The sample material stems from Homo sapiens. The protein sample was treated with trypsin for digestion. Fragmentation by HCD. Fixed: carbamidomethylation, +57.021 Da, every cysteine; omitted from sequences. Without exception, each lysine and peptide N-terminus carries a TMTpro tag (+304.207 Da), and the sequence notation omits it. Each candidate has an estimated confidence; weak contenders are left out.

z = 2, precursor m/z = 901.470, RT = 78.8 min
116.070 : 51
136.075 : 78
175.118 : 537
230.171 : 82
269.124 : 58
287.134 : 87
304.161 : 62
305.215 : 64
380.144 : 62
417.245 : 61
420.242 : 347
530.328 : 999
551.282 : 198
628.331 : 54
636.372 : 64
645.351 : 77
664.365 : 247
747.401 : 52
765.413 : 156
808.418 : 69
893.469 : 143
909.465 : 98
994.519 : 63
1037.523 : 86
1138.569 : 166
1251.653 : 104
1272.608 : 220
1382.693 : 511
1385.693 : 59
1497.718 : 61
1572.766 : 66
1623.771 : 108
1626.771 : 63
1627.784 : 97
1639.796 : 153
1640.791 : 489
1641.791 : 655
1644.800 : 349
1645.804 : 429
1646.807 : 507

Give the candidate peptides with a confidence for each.
DMLTQTYDLIER - very strong, 99%

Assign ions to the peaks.
- y1, 175.118
- y2, 304.161
- y3, 417.245
- y4, 530.328
- y5, 645.351
- y6, 808.418
- y7, 909.465
- y8, 1037.523
- y9, 1138.569
- y10, 1251.653
- y11, 1382.693
- b1, 420.242
- b2, 551.282
- b3, 664.365
- b4, 765.413
- b5, 893.469
- b6, 994.519
- b8, 1272.608
- b9, 1385.693
- y2-NH3, 287.134
- y5-NH3, 628.331
- b4-H2O, 747.401
- a3, 636.372
- int. TYD, 380.144
- imm(Y), 136.075
- cleaved tag, 305.215

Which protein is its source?
General transcription factor 3C polypeptide 1 (GTF3C1, Q12789), residues 367 to 378.

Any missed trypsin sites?
None.

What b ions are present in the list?
b1, b2, b3, b4, b5, b6, b8 and b9.